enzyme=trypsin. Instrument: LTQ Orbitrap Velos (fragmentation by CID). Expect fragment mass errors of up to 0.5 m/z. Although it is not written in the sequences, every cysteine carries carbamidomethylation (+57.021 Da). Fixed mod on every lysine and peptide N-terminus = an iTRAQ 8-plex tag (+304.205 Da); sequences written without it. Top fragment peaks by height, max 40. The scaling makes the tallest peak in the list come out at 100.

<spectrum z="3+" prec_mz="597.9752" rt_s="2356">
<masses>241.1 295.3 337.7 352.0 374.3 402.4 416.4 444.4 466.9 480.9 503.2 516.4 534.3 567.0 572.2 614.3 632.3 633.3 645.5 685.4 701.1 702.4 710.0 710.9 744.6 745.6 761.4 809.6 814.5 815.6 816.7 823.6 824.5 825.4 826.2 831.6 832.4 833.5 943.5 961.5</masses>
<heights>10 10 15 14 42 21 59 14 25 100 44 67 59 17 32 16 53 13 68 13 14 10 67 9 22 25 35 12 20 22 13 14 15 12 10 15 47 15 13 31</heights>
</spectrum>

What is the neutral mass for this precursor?
1790.904 Da; that is (m/z − 1.00728) times 3.

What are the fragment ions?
{"374.3": "y3", "503.2": "y4", "632.3": "y5", "761.4": "y6", "832.4": "y7", "961.5": "y8", "295.3": "b2(2+)", "352.0": "b3(2+)", "831.6": "b4", "416.4": "b4(2+)", "480.9": "b5(2+)", "516.4": "b6(2+)", "645.5": "b8(2+)", "710.0": "b9(2+)", "745.6": "b10(2+)", "809.6": "b11(2+)", "614.3": "y5-H2O", "685.4": "b3-NH3", "814.5": "b4-NH3", "701.1": "b9-H2O(2+)", "943.5": "y8-H2O or b5-NH3", "633.3": "y5 13C", "833.5": "y7 13C"}

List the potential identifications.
{"RQLEEAEEEAQR": "99%"}

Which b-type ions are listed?
b2, b3, b4, b5, b6, b8, b9, b10 and b11.

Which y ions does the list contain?
y3, y4, y5, y6, y7 and y8.

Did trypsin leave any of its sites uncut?
Yes, 1: after R1.